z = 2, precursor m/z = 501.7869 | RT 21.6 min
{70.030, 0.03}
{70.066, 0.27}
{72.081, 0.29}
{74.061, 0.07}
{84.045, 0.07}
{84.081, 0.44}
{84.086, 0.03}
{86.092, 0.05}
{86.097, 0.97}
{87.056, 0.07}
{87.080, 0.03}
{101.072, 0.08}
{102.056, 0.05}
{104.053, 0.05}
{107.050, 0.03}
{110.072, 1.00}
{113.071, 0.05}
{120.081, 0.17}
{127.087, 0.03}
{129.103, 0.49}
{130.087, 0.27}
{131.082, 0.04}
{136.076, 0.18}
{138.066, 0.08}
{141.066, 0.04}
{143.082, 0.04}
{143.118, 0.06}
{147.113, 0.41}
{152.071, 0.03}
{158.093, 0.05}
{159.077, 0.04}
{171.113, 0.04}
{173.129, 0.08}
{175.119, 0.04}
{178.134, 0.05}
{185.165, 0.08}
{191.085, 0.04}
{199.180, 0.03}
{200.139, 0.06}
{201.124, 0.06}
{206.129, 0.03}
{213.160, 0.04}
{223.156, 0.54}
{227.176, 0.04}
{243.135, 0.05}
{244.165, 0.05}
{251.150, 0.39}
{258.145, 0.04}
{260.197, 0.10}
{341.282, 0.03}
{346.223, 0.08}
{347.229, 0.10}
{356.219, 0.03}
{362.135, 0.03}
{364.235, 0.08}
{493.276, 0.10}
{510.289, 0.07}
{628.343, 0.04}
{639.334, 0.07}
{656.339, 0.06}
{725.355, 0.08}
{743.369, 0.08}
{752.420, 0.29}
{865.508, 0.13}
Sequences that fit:
* HLIEYSLK (99%)
Mods: none; Chemical formula: C47H75N11O13; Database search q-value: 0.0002; Organism: Anaerostipes caccae; Neutral mass: 1001.559 Da; Residues the ladder does not order: none
Peaks accounted for:
- E-18 immonium, 84.05
- K-17 immonium, 84.08
- L/I immonium, 86.10
- E immonium, 102.06
- H immonium, 110.07
- y(1)-18, 129.10
- y(1)-17, 130.09
- Y immonium, 136.08
- y(1), 147.11
- int SL-28, 173.13
- int LI-28, 199.18
- int SL, 201.12
- a(2), 223.16
- int LI, 227.18
- int IE, 243.14
- b(2), 251.15
- y(2), 260.20
- b(3)-18, 346.22
- y(3), 347.23
- int LIE, 356.22
- b(3), 364.24
- b(4), 493.28
- y(4), 510.29
- a(5), 628.34
- y(5), 639.33
- b(5), 656.34
- b(6)-18, 725.36
- b(6), 743.37
- y(6), 752.42
- y(7), 865.51

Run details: Species in the dataset: Anaerostipes caccae and Pseudoramibacter alactolyticus. Sample conditions: material: cells; time: mid-exponential phase. The proteins were cleaved with trypsin. Tandem mass spectra were obtained on Q Exactive by means of HCD fragmentation.